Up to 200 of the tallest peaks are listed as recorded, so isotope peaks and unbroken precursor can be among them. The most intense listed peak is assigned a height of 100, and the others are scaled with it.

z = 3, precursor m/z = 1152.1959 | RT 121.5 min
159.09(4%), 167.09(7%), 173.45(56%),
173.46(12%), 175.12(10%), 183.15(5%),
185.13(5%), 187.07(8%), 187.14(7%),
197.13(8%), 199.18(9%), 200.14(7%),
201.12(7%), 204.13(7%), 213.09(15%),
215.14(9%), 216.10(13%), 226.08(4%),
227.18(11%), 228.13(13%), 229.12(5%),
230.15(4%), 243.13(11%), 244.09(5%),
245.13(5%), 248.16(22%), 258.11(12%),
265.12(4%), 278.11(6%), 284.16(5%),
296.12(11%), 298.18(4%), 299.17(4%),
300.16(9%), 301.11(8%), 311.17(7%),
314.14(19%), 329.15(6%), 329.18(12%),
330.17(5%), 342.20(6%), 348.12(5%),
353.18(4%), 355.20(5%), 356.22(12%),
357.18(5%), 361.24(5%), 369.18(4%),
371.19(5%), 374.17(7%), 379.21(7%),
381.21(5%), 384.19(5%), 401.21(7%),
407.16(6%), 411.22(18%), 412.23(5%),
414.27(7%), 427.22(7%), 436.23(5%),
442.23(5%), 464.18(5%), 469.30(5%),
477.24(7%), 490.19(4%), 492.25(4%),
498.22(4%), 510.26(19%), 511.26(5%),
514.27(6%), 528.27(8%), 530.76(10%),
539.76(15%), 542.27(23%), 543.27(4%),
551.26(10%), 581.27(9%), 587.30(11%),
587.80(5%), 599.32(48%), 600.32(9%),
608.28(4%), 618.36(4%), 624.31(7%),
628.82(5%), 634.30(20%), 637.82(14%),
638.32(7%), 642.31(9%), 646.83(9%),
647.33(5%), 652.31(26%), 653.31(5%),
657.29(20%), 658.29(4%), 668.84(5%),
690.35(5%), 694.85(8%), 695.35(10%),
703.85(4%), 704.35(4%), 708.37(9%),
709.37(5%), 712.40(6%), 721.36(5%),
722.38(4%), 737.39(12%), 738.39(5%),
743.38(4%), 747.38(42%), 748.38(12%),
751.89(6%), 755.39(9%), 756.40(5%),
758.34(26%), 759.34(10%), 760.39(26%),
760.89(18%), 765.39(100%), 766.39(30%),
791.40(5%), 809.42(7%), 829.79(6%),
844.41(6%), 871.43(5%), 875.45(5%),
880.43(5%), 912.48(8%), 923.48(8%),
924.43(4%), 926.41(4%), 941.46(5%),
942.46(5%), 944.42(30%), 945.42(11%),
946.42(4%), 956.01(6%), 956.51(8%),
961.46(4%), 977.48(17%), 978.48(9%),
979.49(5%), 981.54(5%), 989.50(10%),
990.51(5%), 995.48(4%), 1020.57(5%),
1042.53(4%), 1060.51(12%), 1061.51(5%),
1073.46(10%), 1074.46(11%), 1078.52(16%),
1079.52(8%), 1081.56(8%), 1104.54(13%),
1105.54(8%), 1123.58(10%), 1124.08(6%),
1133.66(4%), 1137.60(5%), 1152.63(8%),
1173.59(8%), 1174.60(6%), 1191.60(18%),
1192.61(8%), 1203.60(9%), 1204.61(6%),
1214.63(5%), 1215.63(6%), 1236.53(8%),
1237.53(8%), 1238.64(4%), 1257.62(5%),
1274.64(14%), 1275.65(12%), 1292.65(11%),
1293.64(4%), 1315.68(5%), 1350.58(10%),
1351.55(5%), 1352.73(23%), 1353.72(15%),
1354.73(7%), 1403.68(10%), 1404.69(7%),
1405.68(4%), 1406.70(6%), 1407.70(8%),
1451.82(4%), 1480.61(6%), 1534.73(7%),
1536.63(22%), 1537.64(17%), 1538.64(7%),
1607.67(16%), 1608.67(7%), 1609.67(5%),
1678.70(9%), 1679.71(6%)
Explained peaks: 248.16 [y2 +TK], 411.22 [y3 +Y], 542.27 [y4 +M], 657.29 [y5 +D], 329.15 [y5(2+)], 758.34 [y6 +T], 944.42 [y7 +W], 1073.46 [y8 +E], 1236.53 [y9 +Y], 1350.58 [y10 +N], 1536.63 [y12 +GE], 1607.67 [y13 +A], 1678.70 [y14 +A], 185.13 [b2 +AL], 379.21 [b3 +H(cam)], 436.23 [b4 +G], 551.26 [b5 +D], 652.31 [b6 +T], 765.39 [b7 +I], 977.48 [b9 +PD], 1078.52 [b10 +T], 539.76 [b10(2+)], 1191.60 [b11 +L], 1292.65 [b12 +T], 646.83 [b12(2+)], 1406.70 [b13 +N], 703.85 [b13(2+)], 760.39 [b14(2+) +L], 230.15 [y2-H2O], 926.41 [y7-H2O], 634.30 [b6-H2O], 747.38 [b7-H2O], 1060.51 [b10-H2O], 530.76 [b10-H2O(2+)], 1173.59 [b11-H2O], 587.30 [b11-H2O(2+)], 1274.64 [b12-H2O], 637.82 [b12-H2O(2+)], 694.85 [b13-H2O(2+)], 751.89 [b14-NH3(2+)], 880.43 [b17-NH3(2+)], 737.39 [a7], 187.07 [internal AD], 187.14 [internal TI-CO], 197.13 [internal TI-H2O], 200.14 [internal NL-CO], 213.09 [internal PD], 215.14 [internal TI], 216.10 [internal TN], 226.08 [internal EN-H2O], 228.13 [internal NL], 244.09 [internal EN], 258.11 [internal ADA], 265.12 [internal YT], 278.11 [internal NY], 296.12 [internal PDT-H2O], 299.17 [internal NLA], 300.16 [internal LAD], 301.11 [internal GEN], 311.17 [internal LTN-H2O], 314.14 [internal PDT], 329.18 [internal LTN], 330.17 [internal DTI], 348.12 [internal TDM], 371.19 [internal LADA], 407.16 [internal ENY], 427.22 [internal DTIP], 464.18 [internal GENY], 528.27 [internal PDTLT], 642.31 [internal PDTLTN], 159.09 [imm(W)], 412.23 [y3 M+1], 543.27 [y4 M+1], 587.80 [b11-H2O(2+) M+1], 638.32 [b12-H2O(2+) M+1], 647.33 [b12(2+) M+1], 653.31 [b6 M+1], 658.29 [y5 M+1], 695.35 [b13-H2O(2+) M+1], 738.39 [a7 M+1], 748.38 [b7-H2O M+1], 759.34 [y6 M+1], 760.89 [b14(2+) M+1], 766.39 [b7 M+1], 945.42 [y7 M+1], 978.48 [b9 M+1], 979.49 [b9 M+2], 1061.51 [b10-H2O M+1], 1074.46 [y8 M+1], 1079.52 [b10 M+1], 1174.60 [b11-H2O M+1], 1192.61 [b11 M+1], 1237.53 [y9 M+1], 1275.65 [b12-H2O M+1], 1293.64 [b12 M+1], 1407.70 [b13 M+1], 1537.64 [y12 M+1], 1538.64 [y12 M+2], 1608.67 [y13 M+1], 1609.67 [y13 M+2], 1679.71 [y14 M+1]
Match: ALH(cam)GDTIPDTLTNLADAAAGENYEWTDMYTK [0.40]; else (cam)-ALHGDTIPDTLTNLADAAAGENYEWTDMYTK [0.30]
Measured neutral mass: 3453.566 Da

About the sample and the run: Organism of origin: Fusobacterium nucleatum subsp. nucleatum ATCC 23726. The sample: strain: ATCC 23726; material: cells; genome: NZ_CP028109.1. The peptides result from digestion with trypsin. Recorded with HCD fragmentation (instrument: Orbitrap Fusion).